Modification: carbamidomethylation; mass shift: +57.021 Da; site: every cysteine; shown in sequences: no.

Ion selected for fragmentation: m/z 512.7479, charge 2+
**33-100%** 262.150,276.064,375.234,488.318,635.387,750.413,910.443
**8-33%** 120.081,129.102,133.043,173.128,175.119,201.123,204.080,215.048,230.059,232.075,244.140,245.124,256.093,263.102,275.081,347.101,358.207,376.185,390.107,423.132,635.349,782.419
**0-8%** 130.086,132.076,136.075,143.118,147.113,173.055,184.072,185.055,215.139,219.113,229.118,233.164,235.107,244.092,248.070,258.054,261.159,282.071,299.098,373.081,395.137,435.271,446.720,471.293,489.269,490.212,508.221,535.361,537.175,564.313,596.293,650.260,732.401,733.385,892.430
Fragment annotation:
120.081 Imm-F
133.043 Imm-C(cam)
173.128 int(LS-CO)
175.119 y1
201.123 int(LS)
233.164 int(FL-CO)
235.107 int(DF-CO)
244.140 y2-H2O
245.124 y2-NH3
248.070 int(CD-CO)
261.159 int(FL)
262.150 y2
263.102 int(DF)
275.081 b2
276.064 int(CD)
358.207 y3-NH3
375.234 y3
376.185 int(DFL)
390.107 b3
423.132 int(CDF)
446.720 y7-H2O(2+)
471.293 y4-NH3
488.318 y4
489.269 int(DFLL)
537.175 b4
635.387 y5
650.260 b5
732.401 y6-H2O
733.385 y6-NH3
750.413 y6
892.430 y7-H2O
910.443 y7
Peptide matches:
1) (+43.01)-ACDFLLSR 0.99
Organism: Homo sapiens; Precursor neutral mass: 1023.481 Da; Order not fixed by the main ion series: none

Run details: Material from Homo sapiens was analysed. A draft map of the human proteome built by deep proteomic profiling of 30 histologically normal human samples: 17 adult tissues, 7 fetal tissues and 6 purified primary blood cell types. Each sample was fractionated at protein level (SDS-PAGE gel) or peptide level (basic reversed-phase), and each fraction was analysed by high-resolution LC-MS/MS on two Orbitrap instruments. Digestion enzyme: trypsin. Fragmentation = HCD.